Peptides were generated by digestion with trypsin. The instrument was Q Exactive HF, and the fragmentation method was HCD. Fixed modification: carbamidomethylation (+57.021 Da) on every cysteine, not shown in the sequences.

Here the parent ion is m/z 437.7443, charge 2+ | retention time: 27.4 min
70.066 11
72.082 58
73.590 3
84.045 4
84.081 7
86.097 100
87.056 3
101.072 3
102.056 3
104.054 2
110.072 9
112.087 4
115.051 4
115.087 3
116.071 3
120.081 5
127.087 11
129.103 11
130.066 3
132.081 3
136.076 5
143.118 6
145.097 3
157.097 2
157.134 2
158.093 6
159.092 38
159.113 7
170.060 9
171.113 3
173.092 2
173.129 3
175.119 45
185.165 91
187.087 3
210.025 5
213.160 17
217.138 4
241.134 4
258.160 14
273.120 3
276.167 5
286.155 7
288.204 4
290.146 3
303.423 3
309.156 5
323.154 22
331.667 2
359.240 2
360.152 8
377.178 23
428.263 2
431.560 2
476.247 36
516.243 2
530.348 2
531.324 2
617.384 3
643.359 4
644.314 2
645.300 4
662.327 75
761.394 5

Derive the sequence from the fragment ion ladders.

With m/z 437.7443 and charge 2+, the precursor has a neutral mass of 873.474 Da.

Beginning at water plus a proton (19.018), read the y ions from the C-terminus:
y1 175.119: +156.101 = R
y2 290.146: +115.027 = D
y3 377.178: +87.032 = S
y4 476.247: +99.069 = V
y5 662.327: +186.080 = W
y6 761.394: +99.067 = V
From: last y ion; to: whole peptide (MH+); difference: 113.09 = L/I

The matching sequence is LVWVSDR, which has a calculated mass of 873.471 Da. The ladders do not distinguish L from I.

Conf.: 99%
Explained peaks: immonium V (72.082), immonium L/I (86.097), immonium R-NH3 (112.087), y1-NH3 (158.093), immonium W (159.092), y1 (175.119), a2 (185.165), b2 (213.160), int(VW-CO) (258.160), y2-NH3 (273.120), int(VW) (286.155), y2 (290.146), y5-NH3++ (323.154), y5++ (331.667), y3-NH3 (360.152), y3 (377.178), y4 (476.247), y5-H2O (644.314), y5-NH3 (645.300), y5 (662.327), y6 (761.394)